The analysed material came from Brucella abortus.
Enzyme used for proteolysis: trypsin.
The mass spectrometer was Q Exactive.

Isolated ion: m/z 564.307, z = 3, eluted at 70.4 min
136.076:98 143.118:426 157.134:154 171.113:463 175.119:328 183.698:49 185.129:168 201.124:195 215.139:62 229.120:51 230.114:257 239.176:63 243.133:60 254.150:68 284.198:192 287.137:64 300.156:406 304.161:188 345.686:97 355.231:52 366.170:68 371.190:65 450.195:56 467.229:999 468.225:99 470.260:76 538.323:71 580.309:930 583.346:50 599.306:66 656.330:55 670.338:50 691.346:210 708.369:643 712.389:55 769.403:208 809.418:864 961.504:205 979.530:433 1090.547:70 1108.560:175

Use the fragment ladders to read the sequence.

The precursor is at m/z 564.307, its charge is 3+, and its neutral mass is 1689.899 Da.

The y-ion series, read from the C-terminus, with a start of 19.018 (water plus a proton):
y1 175.119: +156.101 = R
y2 304.161: +129.042 = E
y3 467.229: +163.068 = Y
y4 580.309: +113.080 = L/I
y5 708.369: +128.060 = Q
y6 809.418: +101.049 = T
y8 979.530: +170.112 = possibly A + V, or G + L/I
y9 1108.560: +129.030 = E
Final y -> MH+: 582.35 = unidentified residues

In the b series, reading runs from the N-terminus and begins at a proton (1.007):
b2 171.113: +170.106 = possibly A + V, or G + L/I
b3 284.198: +113.085 = L/I
b4 355.231: +71.033 = A
b5 470.260: +115.029 = D
b6 583.346: +113.086 = L/I
b7 712.389: +129.043 = E
b8 769.403: +57.014 = G

From b 769.403, y 809.418 and the neutral mass: 113.09 = L/I

Result: <gap 170.106>LADLEGLTQLYER, incomplete where a mass is shown. Mass does not tell L from I, so L stands for either.

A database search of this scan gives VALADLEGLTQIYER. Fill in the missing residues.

170.106: VA, 170.106 by calculation
Peptide mass: 1689.894 Da (calculated).

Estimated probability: 0.99
Ion assignments: 175.119 -> y1; 304.161 -> y2; 467.229 -> y3; 580.309 -> y4; 708.369 -> y5; 809.418 -> y6; 979.530 -> y8; 1108.560 -> y9; 171.113 -> b2; 284.198 -> b3; 355.231 -> b4; 470.260 -> b5; 583.346 -> b6; 712.389 -> b7; 769.403 -> b8; 287.137 -> y2-NH3; 450.195 -> y3-NH3; 691.346 -> y5-NH3; 345.686 -> y5-H2O 2+; 961.504 -> y8-H2O; 1090.547 -> y9-H2O; 143.118 -> a2; 157.134 -> internal AL-CO; 185.129 -> internal AL; 201.124 -> internal DL-CO; 215.139 -> internal LT; 229.120 -> internal DL; 230.114 -> internal TQ; 243.133 -> internal LE; 300.156 -> internal LAD; 371.190 -> internal ALAD; 136.076 -> imm(Y)